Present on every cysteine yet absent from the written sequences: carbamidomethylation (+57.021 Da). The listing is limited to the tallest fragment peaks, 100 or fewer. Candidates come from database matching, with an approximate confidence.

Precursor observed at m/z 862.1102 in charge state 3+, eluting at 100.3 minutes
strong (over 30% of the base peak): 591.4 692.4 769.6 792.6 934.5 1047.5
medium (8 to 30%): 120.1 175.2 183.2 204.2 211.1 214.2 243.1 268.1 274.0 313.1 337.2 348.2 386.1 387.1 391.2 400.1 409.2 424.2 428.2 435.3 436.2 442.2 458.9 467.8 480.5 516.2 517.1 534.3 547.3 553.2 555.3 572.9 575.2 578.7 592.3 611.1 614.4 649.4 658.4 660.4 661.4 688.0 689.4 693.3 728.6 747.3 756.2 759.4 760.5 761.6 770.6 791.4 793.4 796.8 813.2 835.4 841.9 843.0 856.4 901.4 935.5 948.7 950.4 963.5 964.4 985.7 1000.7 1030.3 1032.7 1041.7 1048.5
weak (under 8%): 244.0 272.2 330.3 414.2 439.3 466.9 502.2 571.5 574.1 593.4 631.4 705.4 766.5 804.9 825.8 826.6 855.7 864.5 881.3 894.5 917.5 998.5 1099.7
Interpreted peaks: F immonium at 120.1, y2 at 204.2, b2-H2O at 211.1, y4 at 348.2, y5 at 435.3, y5 iso1 at 436.2, b9++ at 467.8, y6 at 534.3, b11++ at 572.9, y7 at 591.4, y7 iso1 at 592.3, b6-H2O at 631.4, b6 at 649.4, y8 at 692.4, y8 iso1 at 693.3, y16++ at 769.6, y9 at 791.4, y17++ at 825.8, precursor-H2O+++ at 856.4, b9-NH3 at 917.5, b9 at 934.5, b9 iso1 at 935.5, y11 at 963.5, y11 iso1 at 964.4, b10 at 1047.5, b10 iso1 at 1048.5
Proposed sequence: NNLHGLDVALPIGCFTAVTGVSGSGK
Confidence in the match: firm, 99%
Also possible: nothing close
Chemical formula: C112H182N32O36S | Calculated mass: 2583.3115 Da | Precursor mass error: -1.1 ppm

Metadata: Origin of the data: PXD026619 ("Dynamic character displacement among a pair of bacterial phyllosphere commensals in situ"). Species in the dataset: Rhizobium sp. Leaf68 and Sphingomonas sp. Leaf257. Proteins were subjected to digestion with trypsin. Instrument and fragmentation method: Orbitrap Fusion, HCD. MS2 resolution: low (0.5 m/z tolerance).